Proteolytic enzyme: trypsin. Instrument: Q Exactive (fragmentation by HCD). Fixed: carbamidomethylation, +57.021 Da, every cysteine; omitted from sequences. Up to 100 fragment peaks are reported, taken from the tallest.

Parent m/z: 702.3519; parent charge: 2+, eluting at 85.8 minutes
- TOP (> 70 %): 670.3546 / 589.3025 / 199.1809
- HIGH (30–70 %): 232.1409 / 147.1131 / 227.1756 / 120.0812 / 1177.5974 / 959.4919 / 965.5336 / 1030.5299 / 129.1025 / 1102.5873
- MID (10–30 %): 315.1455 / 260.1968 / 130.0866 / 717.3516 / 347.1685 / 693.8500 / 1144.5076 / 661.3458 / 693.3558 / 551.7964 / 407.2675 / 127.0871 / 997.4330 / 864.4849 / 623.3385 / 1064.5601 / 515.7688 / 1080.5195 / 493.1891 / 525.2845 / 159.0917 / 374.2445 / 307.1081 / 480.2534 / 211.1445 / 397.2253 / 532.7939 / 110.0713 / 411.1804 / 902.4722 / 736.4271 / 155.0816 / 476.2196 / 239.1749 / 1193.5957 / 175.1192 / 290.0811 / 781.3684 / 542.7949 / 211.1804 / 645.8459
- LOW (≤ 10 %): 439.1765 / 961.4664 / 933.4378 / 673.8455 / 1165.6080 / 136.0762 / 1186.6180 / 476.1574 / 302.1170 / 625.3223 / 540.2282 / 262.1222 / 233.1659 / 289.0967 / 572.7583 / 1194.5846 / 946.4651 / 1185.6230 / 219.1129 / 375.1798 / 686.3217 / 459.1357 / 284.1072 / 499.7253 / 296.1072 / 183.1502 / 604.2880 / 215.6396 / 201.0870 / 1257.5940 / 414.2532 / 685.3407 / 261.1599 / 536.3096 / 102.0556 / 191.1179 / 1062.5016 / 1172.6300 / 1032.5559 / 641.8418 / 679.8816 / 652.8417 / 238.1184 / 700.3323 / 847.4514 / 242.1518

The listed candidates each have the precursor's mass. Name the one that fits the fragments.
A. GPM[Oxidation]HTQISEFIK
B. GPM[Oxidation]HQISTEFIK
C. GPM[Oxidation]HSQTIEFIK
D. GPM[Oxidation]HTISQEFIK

A fits best. For the b and y ions, the match counts are 21 for A, 16 for B, 16 for C and 18 for D.

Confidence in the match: very strong, 99%
Ion assignments: E immonium (102.0556) | H immonium (110.0713) | F immonium (120.0812) | a2 (127.0871) | y1-H2O (129.1025) | y1-NH3 (130.0866) | y1 (147.1131) | b2 (155.0816) | b3-CH4SO (238.1184) | y2 (260.1968) | b3-H2O (284.1072) | b3 (302.1170) | b4-CH4SO (375.1798) | y3 (407.2675) | a4 (411.1804) | b4 (439.1765) | y4 (536.3096) | b5 (540.2282) | y9-H2O²⁺ (542.7949) | y9²⁺ (551.7964) | b10²⁺ (572.7583) | b6-CH4SO (604.2880) | y5 (623.3385) | y10²⁺ (625.3223) | y11-CH4SO²⁺ (641.8418) | prec-CH4SO²⁺ (670.3546) | y11²⁺ (673.8455) | prec-H2O²⁺ (693.3558) | prec-NH3²⁺ (693.8500) | y6 (736.4271) | b7 (781.3684) | y7-NH3 (847.4514) | y7 (864.4849) | b9-CH4SO (933.4378) | y8 (965.5336) | b9 (997.4330) | b10-CH4SO (1080.5195) | y9 (1102.5873) | b10 (1144.5076) | y10-CH4SO (1185.6230) | b11-CH4SO (1193.5957) | b11 (1257.5940)
Apparently also in the isolation window: LIFQGKQLEDGR [z=2] - y1 (175.1192) | b2 (227.1756) | y2 (232.1409) | y3 (347.1685) | b3 (374.2445) | y6 (717.3516) | y8 (902.4722) | y9 (1030.5299) | b10 (1172.6300) | y10 (1177.5974)